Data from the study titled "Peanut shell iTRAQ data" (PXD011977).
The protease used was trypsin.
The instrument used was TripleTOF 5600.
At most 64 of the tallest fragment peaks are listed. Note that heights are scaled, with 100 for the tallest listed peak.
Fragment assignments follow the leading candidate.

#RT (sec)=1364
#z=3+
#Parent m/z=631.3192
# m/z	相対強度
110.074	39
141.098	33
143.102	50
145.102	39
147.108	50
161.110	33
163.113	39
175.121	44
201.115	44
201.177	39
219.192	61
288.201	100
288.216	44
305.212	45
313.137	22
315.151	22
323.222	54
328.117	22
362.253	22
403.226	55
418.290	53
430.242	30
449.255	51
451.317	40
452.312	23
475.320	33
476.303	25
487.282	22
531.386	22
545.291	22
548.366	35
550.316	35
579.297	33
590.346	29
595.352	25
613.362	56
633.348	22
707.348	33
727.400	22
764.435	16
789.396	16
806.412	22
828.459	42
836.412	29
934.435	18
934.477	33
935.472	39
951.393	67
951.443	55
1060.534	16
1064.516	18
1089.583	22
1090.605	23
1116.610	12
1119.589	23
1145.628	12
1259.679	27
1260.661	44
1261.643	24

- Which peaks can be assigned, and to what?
  y1 (175.12), y2 (288.20), whole tag (305.21), y3 (403.23), b2 (449.26), a3 (550.32), y5 (613.36), b4 (707.35), y6 (727.40), y7 (828.46), b7 (1064.52)

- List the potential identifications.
  [iTRAQ8plex]-GSEEEDITNPIN[Deamidated]LR [confident]

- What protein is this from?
  Allergen Ara h 1, clone P17 (P43237), residues 380 to 393 (not unique: other genes encoding it, 2).